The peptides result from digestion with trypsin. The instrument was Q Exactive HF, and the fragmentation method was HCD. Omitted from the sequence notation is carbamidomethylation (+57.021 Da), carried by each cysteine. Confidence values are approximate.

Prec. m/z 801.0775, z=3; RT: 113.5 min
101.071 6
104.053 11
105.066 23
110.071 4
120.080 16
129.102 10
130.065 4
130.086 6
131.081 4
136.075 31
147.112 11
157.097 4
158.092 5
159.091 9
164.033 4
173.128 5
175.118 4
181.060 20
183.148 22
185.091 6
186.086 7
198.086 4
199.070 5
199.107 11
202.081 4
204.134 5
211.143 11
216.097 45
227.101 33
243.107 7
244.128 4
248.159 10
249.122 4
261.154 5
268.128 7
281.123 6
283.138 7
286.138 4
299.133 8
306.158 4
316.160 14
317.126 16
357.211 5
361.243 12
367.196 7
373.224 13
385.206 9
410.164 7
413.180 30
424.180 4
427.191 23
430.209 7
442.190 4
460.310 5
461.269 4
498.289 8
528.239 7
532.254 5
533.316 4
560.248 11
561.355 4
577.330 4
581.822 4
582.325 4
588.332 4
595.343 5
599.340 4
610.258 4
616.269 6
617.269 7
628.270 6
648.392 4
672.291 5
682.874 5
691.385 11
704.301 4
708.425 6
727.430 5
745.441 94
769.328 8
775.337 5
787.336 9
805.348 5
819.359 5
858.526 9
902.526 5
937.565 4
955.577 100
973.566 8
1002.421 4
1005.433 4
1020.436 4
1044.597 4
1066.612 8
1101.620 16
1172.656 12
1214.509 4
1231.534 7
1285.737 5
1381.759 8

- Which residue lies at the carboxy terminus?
  The residue is lysine (K).

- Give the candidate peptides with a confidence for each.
  SQPEWFGSTPSNQPLPSTVLTK, probability 0.90

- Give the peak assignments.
  101.071  Imm-Q
120.080  Imm-F
129.102  y1-H2O
130.086  y1-NH3
147.112  y1
157.097  internal PS-CO
159.091  Imm-W
183.148  internal PL-CO
185.091  internal PS
198.086  b2-H2O
199.070  b2-NH3
199.107  internal TP
202.081  internal SN
211.143  internal PL
216.097  b2
227.101  internal PE
243.107  internal NQ
248.159  y2
268.128  internal STP-H2O
281.123  internal PSN-H2O
286.138  internal STP
299.133  internal PSN
361.243  y3
373.224  y7^2+
385.206  internal PSTV
413.180  internal PEW
424.180  b4-H2O
427.191  internal PSNQ
442.190  b4
460.310  y4
498.289  internal PSTVL
533.316  y10-H2O^2+
560.248  internal PEWF
561.355  y5
595.343  internal PLPSTV
599.340  y11^2+
610.258  b5-H2O
617.269  internal PEWFG
628.270  b5
648.392  y6
682.874  y13-NH3^2+
691.385  y13^2+
704.301  internal PEWFGS
727.430  y7-H2O
745.441  y7
775.337  b6
858.526  y8
937.565  y9-H2O
955.577  y9
1002.421  b9-H2O
1020.436  b9
1066.612  y10-NH3
1381.759  y13
Probable second peptide in the scan: NAMLAGAATGAVLSAVGK [z=2] - b2 186.086, y2 204.134, b3 317.126, b4 430.209, y5 461.269, y10 902.526, y11 973.566, y12 1044.597, y13 1101.620, y14 1172.656, y15 1285.737